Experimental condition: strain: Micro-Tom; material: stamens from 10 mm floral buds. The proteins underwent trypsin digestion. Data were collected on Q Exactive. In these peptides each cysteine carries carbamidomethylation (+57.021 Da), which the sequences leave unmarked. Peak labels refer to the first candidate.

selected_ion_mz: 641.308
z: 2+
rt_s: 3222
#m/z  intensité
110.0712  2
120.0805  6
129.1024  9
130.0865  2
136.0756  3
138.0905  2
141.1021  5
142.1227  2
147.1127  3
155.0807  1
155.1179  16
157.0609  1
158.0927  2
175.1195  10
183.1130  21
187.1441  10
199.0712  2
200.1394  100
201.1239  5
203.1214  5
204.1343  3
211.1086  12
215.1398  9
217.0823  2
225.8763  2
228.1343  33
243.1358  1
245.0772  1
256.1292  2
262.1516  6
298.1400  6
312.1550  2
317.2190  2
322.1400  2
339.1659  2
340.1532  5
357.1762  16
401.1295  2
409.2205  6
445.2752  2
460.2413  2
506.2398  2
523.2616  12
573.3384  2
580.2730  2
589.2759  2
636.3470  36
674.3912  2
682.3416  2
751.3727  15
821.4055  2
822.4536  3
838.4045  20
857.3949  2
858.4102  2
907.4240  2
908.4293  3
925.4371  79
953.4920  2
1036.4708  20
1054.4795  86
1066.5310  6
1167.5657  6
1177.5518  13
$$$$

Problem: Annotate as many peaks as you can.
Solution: 175.1195 [y1 +R] | 262.1516 [y2 +S] | 409.2205 [y3 +F] | 523.2616 [y4 +N] | 636.3470 [y5 +L] | 751.3727 [y6 +D] | 838.4045 [y7 +S] | 925.4371 [y8 +S] | 1054.4795 [y9 +E] | 1167.5657 [y10 +L] | 228.1343 [b2 +NL] | 357.1762 [b3 +E] | 158.0927 [y1-NH3] | 506.2398 [y4-NH3] | 907.4240 [y8-H2O] | 1036.4708 [y9-H2O] | 211.1086 [b2-NH3] | 339.1659 [b3-H2O] | 340.1532 [b3-NH3] | 200.1394 [a2] | 199.0712 [int(ES-H2O)] | 215.1398 [int(LE-CO)] | 217.0823 [int(ES)] | 243.1358 [int(LE)] | 120.0805 [immonium F]

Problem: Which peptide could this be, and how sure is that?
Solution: NLESSDLNFSR
Chance of being right: 99%
Not ruled out: none found

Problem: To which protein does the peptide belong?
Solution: W2 domain-containing protein (LOC101260819, A0A3Q7GQR0), residues 51 to 61.

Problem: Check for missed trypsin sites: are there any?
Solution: None were missed.

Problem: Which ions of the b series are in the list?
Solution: b2 and b3.